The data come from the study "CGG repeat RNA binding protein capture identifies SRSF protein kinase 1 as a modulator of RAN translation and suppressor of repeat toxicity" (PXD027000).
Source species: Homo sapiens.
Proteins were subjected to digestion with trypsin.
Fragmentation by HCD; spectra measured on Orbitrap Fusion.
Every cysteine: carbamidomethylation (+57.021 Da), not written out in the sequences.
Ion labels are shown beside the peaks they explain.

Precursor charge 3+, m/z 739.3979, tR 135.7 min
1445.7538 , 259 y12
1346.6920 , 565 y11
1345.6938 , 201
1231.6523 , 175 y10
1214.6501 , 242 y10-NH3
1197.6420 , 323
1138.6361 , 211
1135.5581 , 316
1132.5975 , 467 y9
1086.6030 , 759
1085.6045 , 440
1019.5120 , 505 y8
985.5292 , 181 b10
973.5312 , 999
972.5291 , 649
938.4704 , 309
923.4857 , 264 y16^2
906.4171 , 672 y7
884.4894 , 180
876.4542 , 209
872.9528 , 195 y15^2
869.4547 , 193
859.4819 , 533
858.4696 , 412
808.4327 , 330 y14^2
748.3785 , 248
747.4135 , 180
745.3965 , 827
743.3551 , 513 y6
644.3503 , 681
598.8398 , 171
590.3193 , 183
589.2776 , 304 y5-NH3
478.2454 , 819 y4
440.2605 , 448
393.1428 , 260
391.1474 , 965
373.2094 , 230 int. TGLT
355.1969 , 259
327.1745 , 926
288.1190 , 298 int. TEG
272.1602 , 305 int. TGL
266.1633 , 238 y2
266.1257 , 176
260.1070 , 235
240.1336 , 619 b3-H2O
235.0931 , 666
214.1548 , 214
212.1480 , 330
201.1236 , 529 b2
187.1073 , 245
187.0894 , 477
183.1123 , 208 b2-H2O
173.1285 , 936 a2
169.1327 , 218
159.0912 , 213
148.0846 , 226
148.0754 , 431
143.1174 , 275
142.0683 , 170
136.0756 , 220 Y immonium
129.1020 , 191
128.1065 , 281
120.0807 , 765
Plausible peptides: {"VTGLTEGLVDVILYHQPDDK(+4.03)": "near certain"}
Mods: a SILAC label on K20
Precursor mass error: +2.0 ppm
Cleavages seen: 13 of 19
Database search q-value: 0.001
Order not shown by the fragments: V1-T2, G3-L4, G7-L8, H15-Q16, P17-D18, D19-K20